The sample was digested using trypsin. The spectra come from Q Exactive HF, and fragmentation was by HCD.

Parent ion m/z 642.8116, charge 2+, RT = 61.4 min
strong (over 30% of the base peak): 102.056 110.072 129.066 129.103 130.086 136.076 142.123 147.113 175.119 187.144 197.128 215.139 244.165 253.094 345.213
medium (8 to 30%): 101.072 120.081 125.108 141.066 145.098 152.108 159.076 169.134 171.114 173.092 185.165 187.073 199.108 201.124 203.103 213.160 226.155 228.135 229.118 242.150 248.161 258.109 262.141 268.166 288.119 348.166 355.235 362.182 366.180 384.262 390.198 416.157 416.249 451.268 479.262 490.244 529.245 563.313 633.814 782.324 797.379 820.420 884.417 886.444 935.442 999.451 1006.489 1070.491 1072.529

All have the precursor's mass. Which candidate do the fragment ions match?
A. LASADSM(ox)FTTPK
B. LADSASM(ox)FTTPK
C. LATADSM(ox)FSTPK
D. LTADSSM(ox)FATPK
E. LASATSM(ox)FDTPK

It's D: LTADSSM(ox)FATPK.

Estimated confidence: 0.99
Marked peaks: [(120.081, "Imm-F"), (129.103, "y1-H2O+"), (130.086, "y1-NH3+"), (147.113, "y1+"), (187.144, "a2+"), (197.128, "b2-H2O+"), (215.139, "b2+"), (226.155, "y2-H2O+"), (244.165, "y2+"), (268.166, "b3-H2O+"), (288.119, "int TAD"), (345.213, "y3+"), (416.249, "y4+"), (563.313, "y5+"), (797.379, "y7+"), (820.420, "y8-CH4SO+"), (884.417, "y8+"), (935.442, "y9-CH4SO+"), (999.451, "y9+"), (1006.489, "y10-CH4SO+"), (1070.491, "y10+")]